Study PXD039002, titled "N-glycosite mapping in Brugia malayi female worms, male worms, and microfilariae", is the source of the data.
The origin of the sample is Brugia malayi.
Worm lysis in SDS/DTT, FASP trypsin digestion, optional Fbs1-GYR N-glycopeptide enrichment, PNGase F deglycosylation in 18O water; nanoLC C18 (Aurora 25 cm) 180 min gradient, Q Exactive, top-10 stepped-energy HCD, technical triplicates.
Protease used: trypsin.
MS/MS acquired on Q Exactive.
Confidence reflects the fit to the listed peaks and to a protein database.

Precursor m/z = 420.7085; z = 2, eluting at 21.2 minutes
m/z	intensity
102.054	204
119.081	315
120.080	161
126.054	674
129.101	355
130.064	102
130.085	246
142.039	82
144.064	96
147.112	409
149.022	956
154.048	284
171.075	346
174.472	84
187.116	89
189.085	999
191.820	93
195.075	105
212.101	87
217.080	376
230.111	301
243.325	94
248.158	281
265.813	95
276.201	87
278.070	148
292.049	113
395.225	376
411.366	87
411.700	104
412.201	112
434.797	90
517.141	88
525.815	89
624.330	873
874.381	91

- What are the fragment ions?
  102.054: Imm-E, 120.080: Imm-F, 129.101: y1-H2O, 130.085: y1-NH3, 147.112: y1, 189.085: a2, 212.101: TQ-H2O internal, 217.080: b2, 230.111: TQ internal, 248.158: y2, 395.225: y3, 411.700: precursor-H2O^2, 624.330: y5

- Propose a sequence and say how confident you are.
    SETQFTK: 90%

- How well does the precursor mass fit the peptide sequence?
  Computed m/z 420.7085, giving -0.1 ppm error.

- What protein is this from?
  Uncharacterized protein (Bm10580, A0A4E9FNS9), residues 480 to 486; the same sequence is also encoded elsewhere (other genes: 1).